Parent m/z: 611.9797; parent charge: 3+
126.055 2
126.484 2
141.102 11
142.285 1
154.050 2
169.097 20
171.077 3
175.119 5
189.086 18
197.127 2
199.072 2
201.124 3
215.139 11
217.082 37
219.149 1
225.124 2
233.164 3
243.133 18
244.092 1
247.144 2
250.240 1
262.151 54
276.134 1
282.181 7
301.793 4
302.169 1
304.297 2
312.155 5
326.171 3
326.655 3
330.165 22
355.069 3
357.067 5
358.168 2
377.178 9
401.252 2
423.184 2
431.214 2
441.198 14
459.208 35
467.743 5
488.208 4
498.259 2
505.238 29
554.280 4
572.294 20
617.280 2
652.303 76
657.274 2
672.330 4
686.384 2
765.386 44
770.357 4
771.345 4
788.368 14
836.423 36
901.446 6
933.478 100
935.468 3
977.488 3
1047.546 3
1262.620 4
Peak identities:
ion	m/z
y(1)	175.12
y(2)	262.15
y(3)	377.18
y(4)	505.24
y(5)	652.30
y(5)++	326.66
y(6)	765.39
y(7)	836.42
y(8)	933.48
y(11)	1262.62
b(2)	217.08
b(3)	330.17
b(4)	459.21
b(5)	572.29
b(7)	788.37
b(8)	901.45
y(4)-NH3	488.21
b(2)-H2O	199.07
b(3)-H2O	312.16
b(4)-H2O	441.20
b(5)-H2O	554.28
b(7)-H2O	770.36
a(2)	189.09
a(3)	302.17
a(4)	431.21
int(PA-CO)	141.10
int(PA)	169.10
int(IT-H2O)	197.13
int(IT)	215.14
int(EI-H2O)	225.12
int(EI)	243.13
int(QD)	244.09
int(FQ)	276.13
int(LPA)	282.18
int(DLP)	326.17
int(PALFQD)	672.33
Proposed peptides: {"SEIEITDLPALFQDSR": "confident, 99%"}
Precursor error: +0.9 ppm | Stretches of unproven order: S1-E2, T6-D7

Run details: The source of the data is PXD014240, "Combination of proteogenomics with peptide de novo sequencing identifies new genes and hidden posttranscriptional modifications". The origin of the sample is Sordaria macrospora. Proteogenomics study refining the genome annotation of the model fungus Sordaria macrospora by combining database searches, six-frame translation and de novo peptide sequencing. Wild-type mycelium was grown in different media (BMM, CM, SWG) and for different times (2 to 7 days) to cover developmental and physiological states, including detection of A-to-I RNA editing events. Experimental condition: strain: R19027 (wild type); genotype: wild type; genome: PRJNA391581; material: mycelium; time: 7 days; medium: BMM liquid medium; method: trypsin digestion, pH 8. The digestion used trypsin.